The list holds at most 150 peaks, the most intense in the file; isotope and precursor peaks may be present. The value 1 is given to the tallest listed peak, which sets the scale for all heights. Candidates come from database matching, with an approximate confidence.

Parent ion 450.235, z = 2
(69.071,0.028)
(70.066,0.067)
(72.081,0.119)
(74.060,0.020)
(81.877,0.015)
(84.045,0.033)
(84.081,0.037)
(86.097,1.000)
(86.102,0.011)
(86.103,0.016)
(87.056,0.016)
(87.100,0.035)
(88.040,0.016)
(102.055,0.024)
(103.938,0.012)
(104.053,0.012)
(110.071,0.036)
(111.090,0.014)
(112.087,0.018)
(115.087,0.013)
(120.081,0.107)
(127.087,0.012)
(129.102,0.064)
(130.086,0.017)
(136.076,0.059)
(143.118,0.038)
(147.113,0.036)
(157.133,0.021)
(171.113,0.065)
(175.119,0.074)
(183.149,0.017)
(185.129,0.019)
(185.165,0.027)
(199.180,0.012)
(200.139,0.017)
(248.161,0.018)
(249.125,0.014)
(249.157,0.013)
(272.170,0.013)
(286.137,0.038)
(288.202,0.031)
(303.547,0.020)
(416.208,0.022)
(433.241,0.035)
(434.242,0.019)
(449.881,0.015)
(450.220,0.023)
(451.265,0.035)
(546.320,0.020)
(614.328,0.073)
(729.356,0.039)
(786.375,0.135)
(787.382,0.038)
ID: IGDYYLR
Probability correct: 99%
Modifications: none
Molecular formula: C42H62N10O12
Calculated monoisotopic mass: 898.4549 Da
Explained intensity: 60%
Protein: DnaJ heat shock protein family (Hsp40) member C13 (DNAJC13, A0AAA9SZH0)
Location: 886-892
Taxon: Bos taurus
Residues the ladder does not order: none
Fragment annotation:
- L/I immonium, 86.097
- y6, 786.375
- y1, 175.119
- y4, 614.328
- b2, 171.113
- Y immonium, 136.076
- y5, 729.356
- y6 isotope, 787.382
- a2, 143.118
- b3, 286.137
- y2, 288.202
- R-NH3 immonium, 112.087
- D immonium, 88.040

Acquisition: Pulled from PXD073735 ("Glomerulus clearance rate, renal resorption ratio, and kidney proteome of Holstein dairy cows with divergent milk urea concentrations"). Sample: Bos taurus. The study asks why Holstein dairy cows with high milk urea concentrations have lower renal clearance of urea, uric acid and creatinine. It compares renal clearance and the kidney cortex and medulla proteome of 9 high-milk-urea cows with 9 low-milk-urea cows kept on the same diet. Peptides were produced with trypsin as the protease. Note that the instrument was Q Exactive HF.